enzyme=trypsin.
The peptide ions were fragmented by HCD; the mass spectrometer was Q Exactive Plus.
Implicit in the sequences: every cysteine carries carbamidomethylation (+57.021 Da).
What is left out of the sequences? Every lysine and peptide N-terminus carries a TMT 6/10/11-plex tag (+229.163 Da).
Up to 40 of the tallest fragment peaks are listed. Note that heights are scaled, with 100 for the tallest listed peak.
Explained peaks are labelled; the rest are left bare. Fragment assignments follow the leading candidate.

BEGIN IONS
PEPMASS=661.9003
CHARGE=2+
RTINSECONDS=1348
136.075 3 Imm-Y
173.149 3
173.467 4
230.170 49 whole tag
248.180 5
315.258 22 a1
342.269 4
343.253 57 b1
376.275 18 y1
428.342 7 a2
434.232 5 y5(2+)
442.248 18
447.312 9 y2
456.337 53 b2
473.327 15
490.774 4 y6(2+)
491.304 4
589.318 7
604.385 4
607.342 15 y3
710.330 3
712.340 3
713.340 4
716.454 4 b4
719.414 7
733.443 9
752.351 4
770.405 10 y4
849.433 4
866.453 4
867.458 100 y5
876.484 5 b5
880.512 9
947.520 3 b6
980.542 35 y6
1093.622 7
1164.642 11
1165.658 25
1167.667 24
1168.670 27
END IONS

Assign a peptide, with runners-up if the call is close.
ILPYCAK
Chance of being right: 99%

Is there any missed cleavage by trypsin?
None were missed.

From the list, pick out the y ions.
y1, y2, y3, y4, y5 and y6.

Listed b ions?
b1, b2, b4, b5 and b6.